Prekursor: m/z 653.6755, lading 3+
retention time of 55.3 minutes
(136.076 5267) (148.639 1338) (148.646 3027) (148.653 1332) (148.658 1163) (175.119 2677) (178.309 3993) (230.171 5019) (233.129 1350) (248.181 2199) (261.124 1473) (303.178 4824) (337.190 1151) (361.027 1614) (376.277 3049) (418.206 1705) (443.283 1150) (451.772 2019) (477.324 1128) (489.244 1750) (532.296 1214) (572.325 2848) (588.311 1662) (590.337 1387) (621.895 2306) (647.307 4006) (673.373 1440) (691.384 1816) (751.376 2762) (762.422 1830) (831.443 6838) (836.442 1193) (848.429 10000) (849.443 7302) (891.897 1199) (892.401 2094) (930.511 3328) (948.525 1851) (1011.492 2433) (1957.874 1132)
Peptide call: [TMT6plex]-SVSSTASVYPYVAN[Deamidated]GAR
ID confidence: very high, 99%
Explained intensity: 59%
Bond coverage: 11 of 16
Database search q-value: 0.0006
Measured neutral mass: 1958.005 Da
Stretches of unproven order: S1-S4, S7-V8, G15-A16
Interpreted peaks: 175.12 -> y1, 303.18 -> y3, 418.21 -> y4, 489.24 -> y5, 588.31 -> y6, 751.38 -> y7, 848.43 -> y8, 1011.49 -> y9, 590.34 -> b4, 691.38 -> b5, 762.42 -> b6, 948.53 -> b8, 572.33 -> b4-H2O, 673.37 -> b5-H2O, 831.44 -> b7-H2O, 930.51 -> b8-H2O, 233.13 -> int. YP-CO, 261.12 -> int. YP, 136.08 -> imm. Y, 230.17 -> whole tag

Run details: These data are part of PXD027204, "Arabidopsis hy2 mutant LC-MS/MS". Sample from Arabidopsis thaliana. The sample was digested using trypsin. Mass spectrometer Orbitrap Fusion Lumos, fragmentation HCD.